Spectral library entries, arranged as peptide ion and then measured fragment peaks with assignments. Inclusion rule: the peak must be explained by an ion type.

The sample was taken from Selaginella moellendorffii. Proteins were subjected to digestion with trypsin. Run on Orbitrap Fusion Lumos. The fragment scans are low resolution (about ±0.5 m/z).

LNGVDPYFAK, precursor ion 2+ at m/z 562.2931
228.26=3% b2
367.33=4% b4-NH3
384.33=3% b4
481.41=5% b5-H2O
499.43=5% b5
553.62=100% precursor-H2O++
625.49=11% y5
626.44=4% y5 M+1
740.55=28% y6
839.63=3% y7
896.66=21% y8
897.67=8% y8 M+1
Confidence: 0.99

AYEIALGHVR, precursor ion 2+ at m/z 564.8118
207.15=17% a2
235.14=20% b2
364.31=38% b3
411.30=16% y3
447.81=18% y8++
459.48=15% b4-H2O
468.38=85% y4
469.32=17% y4 M+1
477.27=14% b4
529.56=24% y9++
548.39=38% b5
549.28=18% b5 M+1
556.17=80% precursor-H2O++
581.47=66% y5
582.48=19% y5 M+1
652.50=100% y6
653.46=30% y6 M+1
661.45=22% b6
765.63=54% y7
766.66=21% y7 M+1
855.65=15% b8
894.70=29% y8
954.68=19% b9
Confidence: 0.99

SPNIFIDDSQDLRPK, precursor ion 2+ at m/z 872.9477
513.53=45% y4
724.10=28% y12++
781.39=56% y13++
843.67=58% y7
844.79=25% y7 M+1
863.78=79% precursor-H2O++
902.68=32% b8
958.69=44% y8
1073.83=68% y9
1074.72=24% y9 M+1
1186.92=88% y10
1187.94=32% y10 M+1
1232.82=31% b11
1333.98=100% y11
1334.96=32% y11 M+1
1502.05=32% b13
Confidence: 0.99